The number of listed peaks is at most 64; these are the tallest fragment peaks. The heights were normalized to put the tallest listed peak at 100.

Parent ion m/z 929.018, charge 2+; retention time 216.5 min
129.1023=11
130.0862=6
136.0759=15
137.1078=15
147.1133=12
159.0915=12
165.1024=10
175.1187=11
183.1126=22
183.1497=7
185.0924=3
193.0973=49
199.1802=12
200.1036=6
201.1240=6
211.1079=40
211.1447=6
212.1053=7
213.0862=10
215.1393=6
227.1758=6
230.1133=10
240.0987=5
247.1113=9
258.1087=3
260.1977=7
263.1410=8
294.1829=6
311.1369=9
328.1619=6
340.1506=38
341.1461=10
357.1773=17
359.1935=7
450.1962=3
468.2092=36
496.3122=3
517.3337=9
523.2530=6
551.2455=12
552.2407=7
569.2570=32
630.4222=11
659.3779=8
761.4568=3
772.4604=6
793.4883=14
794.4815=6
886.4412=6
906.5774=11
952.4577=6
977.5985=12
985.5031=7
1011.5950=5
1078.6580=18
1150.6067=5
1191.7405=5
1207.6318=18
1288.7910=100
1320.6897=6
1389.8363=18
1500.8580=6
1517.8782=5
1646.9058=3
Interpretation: [+42.0106]-PAEQTPLTALYLGSLIK (almost certain, 99%)
Molecular formula: C86H141N19O26 | Share of listed intensity explained: 72% | Source protein: Retinaldehyde dehydrogenase 3 (ALDH1A3, P47895) | Neutral mass: 1856.021 Da | Order not shown by the fragments: P1-A2, G13-L15
Labelled peaks: y1 = 147.1133 | y2 = 260.1977 | y5 = 517.3337 | y6 = 630.4222 | y7 = 793.4883 | y8 = 906.5774 | y9 = 977.5985 | y10 = 1078.6580 | y11 = 1191.7405 | y12 = 1288.7910 | y13 = 1389.8363 | y14 = 1517.8782 | b2 = 211.1079 | b3 = 340.1506 | b4 = 468.2092 | b5 = 569.2570 | y1-H2O = 129.1023 | y1-NH3 = 130.0862 | y14-NH3 = 1500.8580 | b2-H2O = 193.0973 | b4-H2O = 450.1962 | b5-H2O = 551.2455 | a2 = 183.1126 | int. PL-CO = 183.1497 | int. LI-CO = 199.1802 | int. SL = 201.1240 | int. PL = 211.1447 | int. QT-H2O = 212.1053 | int. LT = 215.1393 | int. LI = 227.1758 | int. QT = 230.1133 | int. EQ-H2O = 240.0987 | int. EQ = 258.1087 | int. PLTAL = 496.3122 | int. PLTALY = 659.3779 | Y immonium = 136.0759

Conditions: Sample species: Homo sapiens. Recorded for this sample: strain: OVISE; material: cultured cells; genotype: ARID1A mutant with tet-inducible wild-type ARID1A; treatment: vehicle (DMSO); time: 96 h; medium: RPMI 1640 with 10% fetal calf serum. Peptides were generated by digestion with trypsin. MS/MS fragmentation: HCD.